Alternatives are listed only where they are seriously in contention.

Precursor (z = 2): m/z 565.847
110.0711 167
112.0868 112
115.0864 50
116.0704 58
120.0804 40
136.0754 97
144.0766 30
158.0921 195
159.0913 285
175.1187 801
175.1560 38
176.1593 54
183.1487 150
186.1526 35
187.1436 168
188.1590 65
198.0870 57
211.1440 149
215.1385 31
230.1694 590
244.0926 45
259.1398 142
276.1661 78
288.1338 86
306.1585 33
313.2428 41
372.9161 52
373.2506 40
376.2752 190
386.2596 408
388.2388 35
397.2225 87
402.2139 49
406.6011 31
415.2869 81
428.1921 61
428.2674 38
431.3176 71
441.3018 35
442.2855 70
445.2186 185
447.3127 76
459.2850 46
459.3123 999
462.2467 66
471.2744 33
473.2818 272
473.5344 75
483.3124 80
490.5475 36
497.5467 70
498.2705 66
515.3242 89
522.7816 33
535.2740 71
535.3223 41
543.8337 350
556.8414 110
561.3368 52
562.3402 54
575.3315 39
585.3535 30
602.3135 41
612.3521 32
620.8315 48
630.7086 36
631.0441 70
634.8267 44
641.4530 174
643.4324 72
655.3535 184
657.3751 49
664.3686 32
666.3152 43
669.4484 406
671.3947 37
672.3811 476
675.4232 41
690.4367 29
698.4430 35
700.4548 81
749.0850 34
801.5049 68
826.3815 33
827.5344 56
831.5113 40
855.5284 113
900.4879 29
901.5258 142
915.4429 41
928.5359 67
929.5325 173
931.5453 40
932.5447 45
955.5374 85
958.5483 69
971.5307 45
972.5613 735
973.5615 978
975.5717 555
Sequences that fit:
1) TK[TMT6plex]PIWTR	99%
Formula: C50[13C]4H88N13[15N]O12; Matched intensity: 42%; Cleavages seen: 6 of 6; Measured neutral mass: 1129.679 Da; Order not shown by the fragments: none
What each peak is:
* 459.3123 = b2
* 175.1187 = y1
* 230.1694 = whole tag
* 672.3811 = y5
* 669.4484 = b4
* 159.0913 = imm(W)
* 158.0921 = y1-NH3
* 445.2186 = y3-NH3
* 655.3535 = y5-NH3
* 641.4530 = a4
* 259.1398 = y2-NH3
* 855.5284 = b5
* 112.0868 = imm(R-NH3)
* 556.8414 = p-H2O++
* 515.3242 = y6++
* 397.2225 = internal-PIW
* 276.1661 = y2
* 431.3176 = a2
* 442.2855 = b2-NH3
* 462.2467 = y3
* 498.2705 = internal-PIWT
* 827.5344 = a5
* 575.3315 = y4
* 428.2674 = b5++
* 441.3018 = b2-H2O

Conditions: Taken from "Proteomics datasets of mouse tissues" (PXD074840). Sample species: Mus musculus. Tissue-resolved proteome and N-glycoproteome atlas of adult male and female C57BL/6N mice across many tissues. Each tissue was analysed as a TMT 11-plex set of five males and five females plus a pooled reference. The sample: strain: C57BL/6N; sex: male and female mixed in TMT set. Enzymatic digestion was performed using trypsin. Note that the data were acquired on Orbitrap Exploris 240 with HCD fragmentation.